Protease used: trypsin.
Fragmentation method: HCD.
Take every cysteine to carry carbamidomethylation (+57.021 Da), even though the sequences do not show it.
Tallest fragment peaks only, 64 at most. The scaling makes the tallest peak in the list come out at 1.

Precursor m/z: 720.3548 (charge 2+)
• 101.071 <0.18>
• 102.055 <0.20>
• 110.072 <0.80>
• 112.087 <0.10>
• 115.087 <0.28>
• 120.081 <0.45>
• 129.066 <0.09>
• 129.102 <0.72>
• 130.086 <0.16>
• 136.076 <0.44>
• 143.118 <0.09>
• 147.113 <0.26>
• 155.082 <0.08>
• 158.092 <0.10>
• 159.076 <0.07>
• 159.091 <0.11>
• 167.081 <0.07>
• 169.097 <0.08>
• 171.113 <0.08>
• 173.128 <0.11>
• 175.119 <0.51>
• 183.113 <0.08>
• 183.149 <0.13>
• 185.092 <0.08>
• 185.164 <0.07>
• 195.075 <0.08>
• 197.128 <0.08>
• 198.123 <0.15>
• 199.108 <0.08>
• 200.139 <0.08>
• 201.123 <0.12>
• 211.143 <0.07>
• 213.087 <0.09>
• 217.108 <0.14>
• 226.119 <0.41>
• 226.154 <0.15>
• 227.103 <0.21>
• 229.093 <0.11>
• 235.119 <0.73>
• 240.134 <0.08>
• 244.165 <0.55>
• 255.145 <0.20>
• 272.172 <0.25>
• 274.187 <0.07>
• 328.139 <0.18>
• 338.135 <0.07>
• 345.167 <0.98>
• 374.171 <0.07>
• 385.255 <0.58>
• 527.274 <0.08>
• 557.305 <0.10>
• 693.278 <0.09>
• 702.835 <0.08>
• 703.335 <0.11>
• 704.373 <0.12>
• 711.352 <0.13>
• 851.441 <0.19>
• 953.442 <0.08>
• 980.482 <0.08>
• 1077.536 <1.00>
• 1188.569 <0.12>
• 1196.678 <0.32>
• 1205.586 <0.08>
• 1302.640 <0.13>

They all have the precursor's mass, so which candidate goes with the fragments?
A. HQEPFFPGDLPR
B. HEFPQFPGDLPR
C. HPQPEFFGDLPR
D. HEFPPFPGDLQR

Answer: C
Matched b and y ions per candidate: 5 for A, 5 for B, 11 for C and 2 for D.

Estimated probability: 99%
Peak annotations: y9+ = 1077.536; b3-H2O+ = 345.167; H immonium = 110.072; b2+ = 235.119; y3+ = 385.255; y1+ = 175.119; F immonium = 120.081; PQ internal = 226.119; y2+ = 272.172; PE internal = 227.103; E immonium = 102.055; y2-NH3+ = 255.145; y7+ = 851.441; Q immonium = 101.071; PQ-CO internal = 198.123; b2-H2O+ = 217.108; LP-CO internal = 183.149; y11+ = 1302.640; precursor-H2O++ = 711.352; y10-NH3+ = 1188.569; y6+ = 704.373; y5+ = 557.305; y1-NH3+ = 158.092; R-NH3 immonium = 112.087; y10+ = 1205.586; y8+ = 980.482; PE-CO internal = 199.108; PEF internal = 374.171; LP internal = 211.143